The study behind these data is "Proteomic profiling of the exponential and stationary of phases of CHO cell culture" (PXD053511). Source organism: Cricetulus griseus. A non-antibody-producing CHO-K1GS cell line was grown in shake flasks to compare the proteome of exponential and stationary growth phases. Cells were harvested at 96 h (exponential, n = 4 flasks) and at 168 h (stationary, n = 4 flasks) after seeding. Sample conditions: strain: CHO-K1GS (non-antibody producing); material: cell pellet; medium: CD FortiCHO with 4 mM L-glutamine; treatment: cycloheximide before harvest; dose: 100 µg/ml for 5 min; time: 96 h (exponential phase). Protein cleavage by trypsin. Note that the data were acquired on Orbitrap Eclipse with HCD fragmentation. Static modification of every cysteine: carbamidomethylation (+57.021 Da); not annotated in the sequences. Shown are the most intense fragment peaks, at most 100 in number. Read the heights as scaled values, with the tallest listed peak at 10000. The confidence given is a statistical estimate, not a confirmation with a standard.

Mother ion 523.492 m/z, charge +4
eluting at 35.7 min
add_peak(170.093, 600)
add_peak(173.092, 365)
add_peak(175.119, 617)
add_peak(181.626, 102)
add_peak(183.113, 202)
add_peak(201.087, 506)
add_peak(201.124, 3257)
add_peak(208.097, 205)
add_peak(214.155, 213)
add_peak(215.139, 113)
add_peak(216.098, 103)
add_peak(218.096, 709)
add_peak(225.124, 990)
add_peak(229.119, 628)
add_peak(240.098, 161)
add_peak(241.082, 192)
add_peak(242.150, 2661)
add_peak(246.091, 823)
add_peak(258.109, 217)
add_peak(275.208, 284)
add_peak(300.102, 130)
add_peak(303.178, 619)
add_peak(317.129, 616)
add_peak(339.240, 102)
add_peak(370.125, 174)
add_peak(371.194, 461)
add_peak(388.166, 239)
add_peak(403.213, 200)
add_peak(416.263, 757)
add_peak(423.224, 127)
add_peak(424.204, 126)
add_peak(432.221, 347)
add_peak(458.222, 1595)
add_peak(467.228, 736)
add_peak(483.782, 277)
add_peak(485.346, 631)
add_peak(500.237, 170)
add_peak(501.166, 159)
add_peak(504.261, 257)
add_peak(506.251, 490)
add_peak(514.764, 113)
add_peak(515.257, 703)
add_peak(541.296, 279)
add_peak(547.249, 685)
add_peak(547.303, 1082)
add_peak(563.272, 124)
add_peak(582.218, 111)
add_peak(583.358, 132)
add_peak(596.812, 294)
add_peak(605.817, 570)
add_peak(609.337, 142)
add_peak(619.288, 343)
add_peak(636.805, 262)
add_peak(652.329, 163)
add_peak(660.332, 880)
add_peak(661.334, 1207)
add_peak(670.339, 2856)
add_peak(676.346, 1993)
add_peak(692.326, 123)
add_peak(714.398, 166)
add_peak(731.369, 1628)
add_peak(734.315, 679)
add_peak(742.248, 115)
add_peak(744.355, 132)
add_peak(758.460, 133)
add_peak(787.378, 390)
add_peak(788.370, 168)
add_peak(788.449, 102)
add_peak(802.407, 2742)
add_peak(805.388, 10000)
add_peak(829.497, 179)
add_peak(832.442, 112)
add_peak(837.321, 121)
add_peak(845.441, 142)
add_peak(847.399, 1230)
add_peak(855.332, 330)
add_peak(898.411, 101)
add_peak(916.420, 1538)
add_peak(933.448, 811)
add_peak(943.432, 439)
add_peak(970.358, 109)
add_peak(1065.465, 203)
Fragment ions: 609.34 = y5 | 563.27 = y9 2+ | 636.81 = y10 2+ +F | 744.36 = y12 2+ +SQ | 916.42 = y15 2+ +SQE | 692.33 = y11-NH3 2+
Match: ASTSQESQFTDHYPDHLK, very likely
Modifications: none
Elemental formula: C90H131N25O33
Calculated mass: 2089.9341 Da
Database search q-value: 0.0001
Taxon: Cricetulus griseus
Precursor neutral mass: 2089.939 Da
Order not fixed by the main ion series: A1-T3, S4-E6, S7-Q8, T10-Y13, P14-K18
Likely also present: LQEEMLQR/2 at m/z 523.77, with 175.12 = y1 | 242.15 = b2 | 303.18 = y2 | 371.19 = b3 | 416.26 = y3 | 500.24 = b4 | 547.30 = y4 | 676.35 = y5 | 805.39 = y6 | 933.45 = y7